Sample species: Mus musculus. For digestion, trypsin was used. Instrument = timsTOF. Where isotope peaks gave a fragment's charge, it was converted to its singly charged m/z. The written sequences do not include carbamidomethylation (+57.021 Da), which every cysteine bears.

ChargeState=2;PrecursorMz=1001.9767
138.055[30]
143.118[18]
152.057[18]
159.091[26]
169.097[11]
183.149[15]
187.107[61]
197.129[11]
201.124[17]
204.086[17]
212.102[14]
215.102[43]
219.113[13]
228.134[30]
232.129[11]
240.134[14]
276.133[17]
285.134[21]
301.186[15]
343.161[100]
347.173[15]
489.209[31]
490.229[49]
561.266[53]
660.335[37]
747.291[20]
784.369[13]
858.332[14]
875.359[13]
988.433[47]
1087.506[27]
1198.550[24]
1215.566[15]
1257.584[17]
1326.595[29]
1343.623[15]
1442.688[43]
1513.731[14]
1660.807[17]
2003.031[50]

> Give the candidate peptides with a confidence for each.
DVQFAVQQVLQEEHFDA, probability 99%

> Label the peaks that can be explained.
343.161 -> b(3), 187.107 -> a(2), 561.266 -> b(5), 490.229 -> b(4), 988.433 -> y(8), 1442.688 -> y(12), 215.102 -> b(2), 660.335 -> b(6), 489.209 -> y(4), 228.134 -> internal VQ, 1326.595 -> y(11)-NH3, 1087.506 -> y(9), 1198.550 -> y(10)-NH3, 285.134 -> internal HF, 747.291 -> y(6), 1660.807 -> y(14), 276.133 -> internal QF, 1343.623 -> y(11), 347.173 -> internal QFA, 1215.566 -> y(10), 1513.731 -> y(13), 858.332 -> y(7)-NH3, 875.359 -> y(7), 219.113 -> internal FA

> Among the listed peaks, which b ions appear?
b2, b3, b4, b5 and b6.

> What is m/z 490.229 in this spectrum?
The peak at m/z 490.229 is b(4): the first 4 residues (DVQF), charge 1+.

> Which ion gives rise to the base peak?
That's b(3) at m/z 343.161, in other words the first 3 residues (DVQ), charge 1+.

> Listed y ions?
y4, y6, y7, y8, y9, y10, y11, y12, y13 and y14.